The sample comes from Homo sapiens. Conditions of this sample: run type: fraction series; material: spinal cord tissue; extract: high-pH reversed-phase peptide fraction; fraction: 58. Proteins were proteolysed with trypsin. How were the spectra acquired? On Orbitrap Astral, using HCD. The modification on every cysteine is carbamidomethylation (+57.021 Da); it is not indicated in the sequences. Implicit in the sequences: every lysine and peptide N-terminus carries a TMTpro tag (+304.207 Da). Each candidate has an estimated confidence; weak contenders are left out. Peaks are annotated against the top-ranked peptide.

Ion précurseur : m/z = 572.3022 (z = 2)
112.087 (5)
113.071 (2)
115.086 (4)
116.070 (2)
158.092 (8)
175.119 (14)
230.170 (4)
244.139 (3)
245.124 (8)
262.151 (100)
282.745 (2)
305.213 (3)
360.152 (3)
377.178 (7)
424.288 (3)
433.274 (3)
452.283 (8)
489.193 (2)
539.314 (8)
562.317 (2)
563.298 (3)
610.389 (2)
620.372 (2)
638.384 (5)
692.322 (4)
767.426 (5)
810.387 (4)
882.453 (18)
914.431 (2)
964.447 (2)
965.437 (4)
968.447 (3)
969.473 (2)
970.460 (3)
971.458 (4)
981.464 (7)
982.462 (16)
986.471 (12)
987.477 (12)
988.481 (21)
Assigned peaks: 112.087: imm. R-NH3, 158.092: y1-NH3, 175.119: y1, 244.139: y2-H2O, 245.124: y2-NH3, 262.151: y2, 305.213: cleaved tag, 360.152: y3-NH3, 377.178: y3, 424.288: a1, 452.283: b1, 489.193: y4-NH3, 539.314: b2, 563.298: p-H2O²⁺, 610.389: a3, 620.372: b3-H2O, 638.384: b3, 692.322: y6, 767.426: b4, 882.453: b5
Best hit: FSVEDSR
Estimated confidence: 0.99
Mass error: +0.5 ppm
Share of listed intensity explained: 65%
Bonds covered: 6 of 6
Observed mass: 1142.590 Da
Order taken from the database: none